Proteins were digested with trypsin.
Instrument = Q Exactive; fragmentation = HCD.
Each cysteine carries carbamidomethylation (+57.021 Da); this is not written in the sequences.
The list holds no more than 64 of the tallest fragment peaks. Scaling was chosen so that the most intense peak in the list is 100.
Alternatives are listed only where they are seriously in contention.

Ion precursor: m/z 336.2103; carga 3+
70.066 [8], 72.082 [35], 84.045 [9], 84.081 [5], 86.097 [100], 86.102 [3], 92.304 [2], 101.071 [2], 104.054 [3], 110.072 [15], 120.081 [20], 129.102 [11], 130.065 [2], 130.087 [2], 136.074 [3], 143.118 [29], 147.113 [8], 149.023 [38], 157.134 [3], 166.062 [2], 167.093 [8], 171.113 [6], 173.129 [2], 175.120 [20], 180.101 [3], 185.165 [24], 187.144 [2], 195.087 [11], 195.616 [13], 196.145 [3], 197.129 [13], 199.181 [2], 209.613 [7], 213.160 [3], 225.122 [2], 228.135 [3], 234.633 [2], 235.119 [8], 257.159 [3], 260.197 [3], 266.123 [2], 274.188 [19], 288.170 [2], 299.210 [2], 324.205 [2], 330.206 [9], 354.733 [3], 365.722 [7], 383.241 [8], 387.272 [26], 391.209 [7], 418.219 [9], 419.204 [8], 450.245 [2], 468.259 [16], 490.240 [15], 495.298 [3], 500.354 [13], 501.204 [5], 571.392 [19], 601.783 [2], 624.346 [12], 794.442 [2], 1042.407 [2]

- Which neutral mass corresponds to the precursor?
  1005.609 Da, calculated as (m/z − 1.00728) × 3.

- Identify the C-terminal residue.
  Residue: arginine (R).

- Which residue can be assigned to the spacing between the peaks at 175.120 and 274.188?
  Peak-to-peak difference 99.068; matches valine (V), residue mass 99.068.

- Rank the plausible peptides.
  QLGHALLVR
Estimated probability: 0.99
Not ruled out: none in contention

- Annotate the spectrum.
  y1+ at 175.120; y2+ at 274.188; y3+ at 387.272; y4+ at 500.354; y5+ at 571.392; y6++ at 354.733; y7++ at 383.241; y2-NH3+ at 257.159; b2-NH3+ at 225.122; b4-H2O+ at 418.219; b4-NH3+ at 419.204; b4-H2O++ at 209.613; b5-NH3+ at 490.240; a1+ at 101.071; precursor-H2O+++ at 330.206; internal-LG-CO at 143.118; internal-GH-CO at 167.093; internal-LG at 171.113; internal-LV-CO at 185.165; internal-GH at 195.087; internal-LV at 213.160; internal-GHA at 266.123; imm V at 72.082; imm Q-NH3 at 84.045; imm L/I at 86.097; imm H at 110.072

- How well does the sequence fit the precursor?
  Expected m/z 336.2101; deviation +0.7 ppm.

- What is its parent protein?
  Integrin beta-7 (Itgb7, P26011), residues 173 to 181.